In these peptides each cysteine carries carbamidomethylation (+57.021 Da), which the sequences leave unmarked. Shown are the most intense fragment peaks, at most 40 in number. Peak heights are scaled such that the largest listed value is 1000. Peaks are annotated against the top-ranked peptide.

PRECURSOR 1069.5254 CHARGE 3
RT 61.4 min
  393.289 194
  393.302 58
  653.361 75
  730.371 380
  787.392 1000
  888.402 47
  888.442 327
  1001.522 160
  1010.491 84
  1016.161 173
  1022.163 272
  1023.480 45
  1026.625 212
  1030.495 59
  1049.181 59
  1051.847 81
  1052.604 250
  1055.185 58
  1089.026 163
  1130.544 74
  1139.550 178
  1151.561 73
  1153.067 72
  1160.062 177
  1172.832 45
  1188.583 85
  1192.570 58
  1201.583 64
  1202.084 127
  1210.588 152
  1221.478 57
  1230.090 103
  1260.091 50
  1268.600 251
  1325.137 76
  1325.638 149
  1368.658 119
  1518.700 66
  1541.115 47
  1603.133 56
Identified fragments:
| m/z | ion |
|---|---|
| 730.371 | y6+ |
| 787.392 | y7+ +G |
| 888.442 | y8+ +T |
| 1001.522 | y9+ +I |
| 1153.067 | y22++ |
| 1188.583 | y23++ +A |
| 1268.600 | y24++ +C |
| 1325.137 | y25++ +L |
| 1368.658 | y26++ +S |
| 1022.163 | y30+++ |
| 1030.495 | b10+ |
| 1518.700 | b15+ |
| 1260.091 | y24-NH3++ |
| 653.361 | b7-H2O+ |
| 1325.638 | y25++ M+1 |
Peptide call: (carb)-VGTGLSLCAQGCSAILDTGTSLITGPSEEIR 25%
Observed mass: 3205.554 Da

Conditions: The sample was sourced from Mus musculus. Enzyme used for proteolysis: trypsin. Spectra were recorded on LTQ Orbitrap using CID fragmentation.